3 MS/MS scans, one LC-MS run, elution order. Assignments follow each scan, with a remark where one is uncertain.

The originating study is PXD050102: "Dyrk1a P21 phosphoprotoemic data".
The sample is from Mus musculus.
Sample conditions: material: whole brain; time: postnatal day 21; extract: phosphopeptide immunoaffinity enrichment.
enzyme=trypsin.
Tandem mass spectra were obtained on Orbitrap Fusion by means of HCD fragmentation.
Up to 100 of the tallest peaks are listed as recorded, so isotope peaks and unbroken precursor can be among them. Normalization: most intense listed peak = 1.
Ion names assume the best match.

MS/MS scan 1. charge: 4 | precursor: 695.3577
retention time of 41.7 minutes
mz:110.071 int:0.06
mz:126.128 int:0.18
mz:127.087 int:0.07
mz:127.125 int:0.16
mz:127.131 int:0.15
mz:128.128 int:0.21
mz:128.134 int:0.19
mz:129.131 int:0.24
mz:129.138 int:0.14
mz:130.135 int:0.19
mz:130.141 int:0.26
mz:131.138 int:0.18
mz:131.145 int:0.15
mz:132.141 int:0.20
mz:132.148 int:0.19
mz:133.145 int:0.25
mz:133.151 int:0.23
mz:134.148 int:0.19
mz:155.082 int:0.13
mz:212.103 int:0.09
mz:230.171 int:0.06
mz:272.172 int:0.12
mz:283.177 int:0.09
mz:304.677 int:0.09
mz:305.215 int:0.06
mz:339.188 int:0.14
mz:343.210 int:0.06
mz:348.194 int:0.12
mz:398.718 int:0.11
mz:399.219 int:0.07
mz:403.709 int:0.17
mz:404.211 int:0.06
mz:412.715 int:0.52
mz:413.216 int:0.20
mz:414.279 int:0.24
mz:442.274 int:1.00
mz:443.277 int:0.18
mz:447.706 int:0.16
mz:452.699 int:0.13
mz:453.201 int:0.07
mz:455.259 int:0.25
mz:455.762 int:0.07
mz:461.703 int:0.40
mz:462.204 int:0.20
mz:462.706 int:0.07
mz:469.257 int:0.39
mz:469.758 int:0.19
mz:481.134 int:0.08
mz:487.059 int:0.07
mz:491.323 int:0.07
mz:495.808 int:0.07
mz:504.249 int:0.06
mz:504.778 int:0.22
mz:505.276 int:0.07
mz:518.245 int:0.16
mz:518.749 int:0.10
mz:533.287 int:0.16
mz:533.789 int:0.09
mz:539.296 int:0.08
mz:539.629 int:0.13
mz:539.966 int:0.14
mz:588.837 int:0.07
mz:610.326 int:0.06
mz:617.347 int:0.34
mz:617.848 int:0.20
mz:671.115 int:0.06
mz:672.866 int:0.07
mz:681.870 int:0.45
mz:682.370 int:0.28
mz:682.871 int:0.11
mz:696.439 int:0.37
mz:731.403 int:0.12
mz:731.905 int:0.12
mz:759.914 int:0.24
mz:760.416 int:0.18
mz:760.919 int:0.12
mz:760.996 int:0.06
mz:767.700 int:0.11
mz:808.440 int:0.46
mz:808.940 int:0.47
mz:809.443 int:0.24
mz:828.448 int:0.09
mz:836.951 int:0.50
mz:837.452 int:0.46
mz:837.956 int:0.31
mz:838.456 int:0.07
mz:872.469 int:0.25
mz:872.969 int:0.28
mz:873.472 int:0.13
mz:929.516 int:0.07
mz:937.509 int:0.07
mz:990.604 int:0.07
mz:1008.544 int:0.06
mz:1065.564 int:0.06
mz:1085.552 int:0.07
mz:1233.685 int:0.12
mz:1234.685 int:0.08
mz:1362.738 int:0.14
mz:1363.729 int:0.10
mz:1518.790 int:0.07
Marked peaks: Imm-H at 110.071, tag reporter at 126.128, internal GP-CO at 127.087, tag reporter at 127.125, tag reporter at 127.131, tag reporter at 128.128, tag reporter at 128.134, tag reporter at 129.131, tag reporter at 129.138, tag reporter at 130.135, tag reporter at 130.141, tag reporter at 131.138, tag reporter at 131.145, tag reporter at 132.141, tag reporter at 132.148, tag reporter at 133.145, tag reporter at 133.151, tag reporter at 134.148, internal GP at 155.082, internal GPG at 212.103, y2 at 272.172, b3-H3PO4++ at 304.677, intact tag at 305.215, b4-H3PO4++ at 348.194, b5-H3PO4++ at 412.715, b5-H3PO4++ isotope at 413.216, a1 at 414.279, b1 at 442.274, b1 isotope at 443.277, b5-H2O++ at 452.699, b5-H2O++ isotope at 453.201, b5++ at 461.703, b5++ isotope at 462.204, b5++ 2nd isotope at 462.706, b6-H3PO4++ at 469.257, b6-H3PO4++ isotope at 469.758, internal PS(ph)SQ(deam) at 481.134, y6++ at 495.808, b7-H3PO4++ at 504.778, b7-H3PO4++ isotope at 505.276, b6++ at 518.245, b6++ isotope at 518.749, b8-H3PO4++ at 533.287, b8-H3PO4++ isotope at 533.789, y13+++ at 539.296, y13+++ isotope at 539.629, y13+++ 2nd isotope at 539.966, y8++ at 588.837, b10-H3PO4++ at 610.326, y9++ at 617.347, y9++ isotope at 617.848, y10-H2O++ at 672.866, y10++ at 681.870, y10++ isotope at 682.370, y10++ 2nd isotope at 682.871, y11++ at 731.403, y11++ isotope at 731.905, y12++ at 759.914, y12++ isotope at 760.416, y12++ 2nd isotope at 760.919, y13++ at 808.440, y13++ isotope at 808.940, y13++ 2nd isotope at 809.443, y14++ at 836.951, y14++ isotope at 837.452, y14++ 2nd isotope at 837.956, y14++ 3rd isotope at 838.456, y15++ at 872.469, y15++ isotope at 872.969, y15++ 2nd isotope at 873.472, b6-H3PO4 at 937.509, y6 at 990.604, b7-H3PO4 at 1008.544, b8-H3PO4 at 1065.564, y9 at 1233.685, y9 isotope at 1234.685, y10 at 1362.738
Leading candidate: (tmtpro)-HPS(ph)SQ(deam)LAGPGVEGGEGTQK(tmtpro)PR, 90%
Precursor mass error: +0.8 ppm
Share of listed intensity explained: 86%
Neutral mass: 2777.402 Da

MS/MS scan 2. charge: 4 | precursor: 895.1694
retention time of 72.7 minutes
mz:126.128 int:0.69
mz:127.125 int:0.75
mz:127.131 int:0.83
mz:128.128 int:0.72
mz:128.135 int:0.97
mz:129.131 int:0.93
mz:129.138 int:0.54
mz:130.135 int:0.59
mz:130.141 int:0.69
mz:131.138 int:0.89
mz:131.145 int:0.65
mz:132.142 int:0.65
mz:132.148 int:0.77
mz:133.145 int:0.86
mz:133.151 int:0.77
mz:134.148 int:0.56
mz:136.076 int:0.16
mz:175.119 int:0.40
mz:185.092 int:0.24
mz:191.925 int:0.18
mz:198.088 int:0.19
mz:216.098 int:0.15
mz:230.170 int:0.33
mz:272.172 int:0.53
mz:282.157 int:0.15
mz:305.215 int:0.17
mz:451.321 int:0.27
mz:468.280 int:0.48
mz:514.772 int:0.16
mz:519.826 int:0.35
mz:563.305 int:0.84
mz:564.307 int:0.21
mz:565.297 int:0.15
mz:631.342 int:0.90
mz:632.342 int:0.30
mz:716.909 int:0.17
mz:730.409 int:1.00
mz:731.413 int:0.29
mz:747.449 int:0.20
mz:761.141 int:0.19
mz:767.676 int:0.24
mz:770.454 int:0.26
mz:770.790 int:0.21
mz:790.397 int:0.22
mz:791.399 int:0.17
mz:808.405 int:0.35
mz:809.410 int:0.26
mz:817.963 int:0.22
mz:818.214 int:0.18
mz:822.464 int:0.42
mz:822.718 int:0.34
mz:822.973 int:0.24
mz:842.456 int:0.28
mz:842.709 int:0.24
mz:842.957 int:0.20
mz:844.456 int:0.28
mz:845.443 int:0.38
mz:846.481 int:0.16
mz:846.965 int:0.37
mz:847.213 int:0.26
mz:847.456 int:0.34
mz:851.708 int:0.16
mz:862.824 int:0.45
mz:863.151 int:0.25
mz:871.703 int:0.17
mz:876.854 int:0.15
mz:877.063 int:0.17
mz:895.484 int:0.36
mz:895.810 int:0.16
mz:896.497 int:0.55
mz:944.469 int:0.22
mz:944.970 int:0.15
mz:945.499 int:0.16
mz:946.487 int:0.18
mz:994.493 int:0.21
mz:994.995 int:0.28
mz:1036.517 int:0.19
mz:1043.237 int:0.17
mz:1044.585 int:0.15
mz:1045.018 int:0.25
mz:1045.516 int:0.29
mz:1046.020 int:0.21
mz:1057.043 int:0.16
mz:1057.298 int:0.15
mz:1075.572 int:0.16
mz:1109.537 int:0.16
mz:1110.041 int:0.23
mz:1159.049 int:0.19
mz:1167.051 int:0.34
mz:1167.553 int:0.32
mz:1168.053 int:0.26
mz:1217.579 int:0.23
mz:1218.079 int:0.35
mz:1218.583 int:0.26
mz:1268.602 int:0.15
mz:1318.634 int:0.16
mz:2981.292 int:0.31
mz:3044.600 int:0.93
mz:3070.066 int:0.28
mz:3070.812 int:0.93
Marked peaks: tag reporter at 126.128, tag reporter at 127.125, tag reporter at 127.131, tag reporter at 128.128, tag reporter at 128.135, tag reporter at 129.131, tag reporter at 129.138, tag reporter at 130.135, tag reporter at 130.141, tag reporter at 131.138, tag reporter at 131.145, tag reporter at 132.142, tag reporter at 132.148, tag reporter at 133.145, tag reporter at 133.151, tag reporter at 134.148, Imm-Y at 136.076, y1 at 175.119, y5++ at 282.157, intact tag at 305.215, b1 at 468.280, y5 at 563.305, y5 isotope at 564.307, b2 at 631.342, b2 isotope at 632.342, b3 at 730.409, b3 isotope at 731.413, y8-H2O at 790.397, y8-H2O isotope at 791.399, y8 at 808.405, y8 isotope at 809.410, b4 at 844.456, b5 at 945.499, y19-H3PO4++ at 994.493, y19-H3PO4++ isotope at 994.995, y20-H3PO4++ at 1045.018, y20-H3PO4++ isotope at 1045.516, y20-H3PO4++ 2nd isotope at 1046.020, y11 at 1075.572, y21-H3PO4++ at 1109.537, y21-H3PO4++ isotope at 1110.041, b17-H2O++ at 1159.049
Leading candidate: (tmtpro)-YYVNTTTNETTWERPSSS(ph)PGISASPGPHR at M+1, 45% / (tmtpro)-YYVNTTTNETTWERPSS(ph)SPGISASPGPHR at M+1, 30% / (tmtpro)-YYVNTTTNETTWERPS(ph)SSPGISASPGPHR at M+1, 25%
Positional isomers that this scan does not fully resolve.
Neutral mass: 3576.648 Da (M+1 peak)

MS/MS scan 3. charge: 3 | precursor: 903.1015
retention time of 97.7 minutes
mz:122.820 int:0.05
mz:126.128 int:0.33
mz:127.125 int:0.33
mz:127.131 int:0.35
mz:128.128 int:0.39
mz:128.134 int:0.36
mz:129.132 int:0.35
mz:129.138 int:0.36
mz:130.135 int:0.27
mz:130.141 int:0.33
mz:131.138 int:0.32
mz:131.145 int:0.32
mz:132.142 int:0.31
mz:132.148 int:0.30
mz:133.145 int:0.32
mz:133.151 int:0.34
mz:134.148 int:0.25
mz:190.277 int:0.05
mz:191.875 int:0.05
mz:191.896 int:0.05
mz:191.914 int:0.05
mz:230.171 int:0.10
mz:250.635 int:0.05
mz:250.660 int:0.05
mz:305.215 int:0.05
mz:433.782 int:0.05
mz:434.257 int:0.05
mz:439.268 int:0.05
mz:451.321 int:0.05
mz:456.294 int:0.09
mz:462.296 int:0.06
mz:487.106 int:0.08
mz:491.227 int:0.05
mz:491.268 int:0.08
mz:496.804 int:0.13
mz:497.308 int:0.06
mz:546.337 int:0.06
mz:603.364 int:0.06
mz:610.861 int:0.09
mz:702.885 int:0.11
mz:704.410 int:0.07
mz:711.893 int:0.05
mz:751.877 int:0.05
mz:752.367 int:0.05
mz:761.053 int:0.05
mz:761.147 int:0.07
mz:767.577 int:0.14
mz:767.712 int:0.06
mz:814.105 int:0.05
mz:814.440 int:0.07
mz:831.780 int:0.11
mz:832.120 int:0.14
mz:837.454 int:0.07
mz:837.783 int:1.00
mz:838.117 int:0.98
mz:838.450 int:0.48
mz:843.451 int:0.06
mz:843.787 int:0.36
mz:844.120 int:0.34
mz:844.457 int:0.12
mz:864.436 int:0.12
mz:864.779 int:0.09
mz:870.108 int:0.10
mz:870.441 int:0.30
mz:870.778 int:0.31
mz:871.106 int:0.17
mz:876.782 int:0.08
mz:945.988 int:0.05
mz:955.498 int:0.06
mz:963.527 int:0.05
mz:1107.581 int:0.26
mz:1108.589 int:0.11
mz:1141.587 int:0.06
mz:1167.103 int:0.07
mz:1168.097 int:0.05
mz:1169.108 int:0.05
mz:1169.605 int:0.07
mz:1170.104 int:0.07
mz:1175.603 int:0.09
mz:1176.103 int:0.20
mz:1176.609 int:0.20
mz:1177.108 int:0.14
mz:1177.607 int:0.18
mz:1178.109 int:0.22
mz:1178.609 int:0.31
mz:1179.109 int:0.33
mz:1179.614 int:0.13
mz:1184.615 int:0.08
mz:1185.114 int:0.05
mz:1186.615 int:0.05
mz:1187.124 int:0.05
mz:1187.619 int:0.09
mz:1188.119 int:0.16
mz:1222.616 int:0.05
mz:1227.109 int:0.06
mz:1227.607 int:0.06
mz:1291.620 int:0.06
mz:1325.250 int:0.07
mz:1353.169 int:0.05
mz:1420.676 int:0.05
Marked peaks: tag reporter at 126.128, tag reporter at 127.125, tag reporter at 127.131, tag reporter at 128.128, tag reporter at 128.134, tag reporter at 129.132, tag reporter at 129.138, tag reporter at 130.135, tag reporter at 130.141, tag reporter at 131.138, tag reporter at 131.145, tag reporter at 132.142, tag reporter at 132.148, tag reporter at 133.145, tag reporter at 133.151, tag reporter at 134.148, intact tag at 305.215, b2++ at 433.782, b1 at 434.257, y4-NH3 at 439.268, y4 at 456.294, b3++ at 462.296, b4-H3PO4++ at 496.804, b4-H3PO4++ isotope at 497.308, b5-H3PO4++ at 546.337, y5 at 603.364, b6-H3PO4++ at 610.861, y6 at 704.410, b8-H3PO4++ at 751.877, parent-H3PO4+++ at 870.441, parent-H3PO4+++ isotope at 870.778, parent-H3PO4+++ 2nd isotope at 871.106, y9 at 963.527, y11 at 1107.581, y11 isotope at 1108.589, y12 at 1222.616, y13-H3PO4 at 1291.620, y14-H3PO4 at 1420.676
Leading candidate: (tmtpro)-EK(tmtpro)GS(ph)VES(ph)N(deam)GSSTATFPLRA, 90%
Precursor mass error: +1.0 ppm
Share of listed intensity explained: 47%
Neutral mass: 2706.283 Da